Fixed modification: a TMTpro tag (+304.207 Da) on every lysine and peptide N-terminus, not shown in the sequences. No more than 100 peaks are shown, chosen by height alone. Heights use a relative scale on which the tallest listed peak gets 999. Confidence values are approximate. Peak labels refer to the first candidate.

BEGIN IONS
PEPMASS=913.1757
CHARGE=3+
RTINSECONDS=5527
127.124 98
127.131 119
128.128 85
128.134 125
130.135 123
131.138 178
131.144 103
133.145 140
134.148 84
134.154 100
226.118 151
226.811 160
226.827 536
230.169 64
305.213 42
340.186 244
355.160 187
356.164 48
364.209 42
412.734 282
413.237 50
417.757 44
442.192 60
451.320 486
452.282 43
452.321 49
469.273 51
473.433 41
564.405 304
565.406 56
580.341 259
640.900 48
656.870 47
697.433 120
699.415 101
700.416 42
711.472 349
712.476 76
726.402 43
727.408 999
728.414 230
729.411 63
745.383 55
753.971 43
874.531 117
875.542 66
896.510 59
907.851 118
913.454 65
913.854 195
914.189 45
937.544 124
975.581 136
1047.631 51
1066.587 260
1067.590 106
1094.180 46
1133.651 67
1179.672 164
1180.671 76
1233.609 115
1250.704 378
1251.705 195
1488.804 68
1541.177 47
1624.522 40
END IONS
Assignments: 727.408 is b4, 451.320 is y1, 1250.704 is b9, 711.472 is y3, 564.405 is y2, 1066.587 is b7, 580.341 is b3, 340.186 is PIE internal, 728.414 is b4 iso1, 1251.705 is b9 iso1, 355.160 is PQE internal, 131.138 is reporter ion, 1179.672 is b8, 226.118 is PQ internal, 133.145 is reporter ion, 975.581 is y5, 128.134 is reporter ion, 937.544 is b6, 130.135 is reporter ion, 127.131 is reporter ion, 874.531 is y4, 1067.590 is b7 iso1, 131.144 is reporter ion, 699.415 is a4, 134.154 is reporter ion, 127.124 is reporter ion, 128.128 is reporter ion, 134.148 is reporter ion, 1180.671 is b8 iso1, 712.476 is y3 iso1, 1133.651 is y7, 875.542 is y4 iso1, 729.411 is b4 iso2, 442.192 is PQES internal, 565.406 is y2 iso1, 452.321 is y1 iso1, 356.164 is PQE internal iso1, 452.282 is b1, 700.416 is a4 iso1, 305.213 is intact tag
Best hit: FGAFPIELAPQESATYFIK - 0.99
Calculated monoisotopic mass: 2736.5024 Da; Error: +1.1 ppm; Explained intensity: 73%; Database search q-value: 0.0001; Source protein: histidine kinase (hik, Q6MJE5); Protein's organism: Bdellovibrio bacteriovorus; Precursor neutral mass: 2736.505 Da

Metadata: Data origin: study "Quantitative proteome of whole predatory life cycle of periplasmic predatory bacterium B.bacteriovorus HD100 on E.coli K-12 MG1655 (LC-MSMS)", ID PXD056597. In terms of species, the sample is from Bdellovibrio bacteriovorus HD100. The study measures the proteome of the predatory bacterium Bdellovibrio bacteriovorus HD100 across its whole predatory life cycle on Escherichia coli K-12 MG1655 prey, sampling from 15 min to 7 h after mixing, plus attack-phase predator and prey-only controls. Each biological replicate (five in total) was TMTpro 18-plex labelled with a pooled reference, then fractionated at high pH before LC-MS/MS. Sample conditions: strain: HD100 and K-12 MG1655; material: cell pellet; genotype: wild type; medium: Ca/HEPES buffer. Protease for the digest: trypsin. Acquisition instrument: Orbitrap Fusion Lumos.